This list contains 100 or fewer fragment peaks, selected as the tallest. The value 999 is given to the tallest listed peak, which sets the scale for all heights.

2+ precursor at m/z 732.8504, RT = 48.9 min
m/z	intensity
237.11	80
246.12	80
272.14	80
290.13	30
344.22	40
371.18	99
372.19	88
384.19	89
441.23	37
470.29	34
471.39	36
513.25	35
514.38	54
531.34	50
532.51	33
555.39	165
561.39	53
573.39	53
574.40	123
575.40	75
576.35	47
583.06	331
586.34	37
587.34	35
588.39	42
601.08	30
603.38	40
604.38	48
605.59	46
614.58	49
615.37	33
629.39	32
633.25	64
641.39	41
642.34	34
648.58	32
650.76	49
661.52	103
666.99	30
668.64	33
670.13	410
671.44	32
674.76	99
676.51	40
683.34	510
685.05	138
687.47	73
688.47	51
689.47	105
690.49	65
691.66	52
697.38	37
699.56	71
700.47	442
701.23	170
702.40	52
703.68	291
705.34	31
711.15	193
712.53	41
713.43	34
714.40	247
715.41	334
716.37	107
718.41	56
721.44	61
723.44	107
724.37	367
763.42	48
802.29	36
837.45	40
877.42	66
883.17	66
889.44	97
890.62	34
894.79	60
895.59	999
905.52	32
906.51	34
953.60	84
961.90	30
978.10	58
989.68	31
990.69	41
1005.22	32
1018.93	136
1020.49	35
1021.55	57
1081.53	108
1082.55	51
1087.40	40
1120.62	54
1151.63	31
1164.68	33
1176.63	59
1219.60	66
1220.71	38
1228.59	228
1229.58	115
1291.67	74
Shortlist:
1. VHFGFNSDSLDAR: 99%
Theoretical neutral mass: 1463.6793 Da | Matched intensity: 18% | From protein: Peptidoglycan-associated lipoprotein (pal, A0A1E7YUL5) | Neutral mass: 1463.686 Da | Stretches of unproven order: S7-D8, S9-D11, A12-R13
Ions assigned: 237.11 (b2), 246.12 (y2), 344.22 (y3-NH3), 384.19 (b3), 441.23 (b4), 561.39 (y5), 588.39 (b5), 683.34 (y12(2+)), 763.42 (y7), 877.42 (y8), 1081.53 (y10), 1082.55 (y10+i), 1087.40 (b10-NH3), 1219.60 (b11), 1220.71 (b11+i), 1228.59 (y11), 1229.58 (y11+i)

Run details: Origin (species): Acidithiobacillus caldus. Recorded for this sample: strain: DSM 8584; genome: GCF_000175575.2; setting: axenic continuous culture, 38 °C; medium: Mackintosh basal salt medium with 5 mM potassium tetrathionate, pH 2.0. The protein sample was treated with trypsin for digestion. Acquisition: CID on LTQ Orbitrap Elite. Fragment m/z values are accurate only to about 0.5.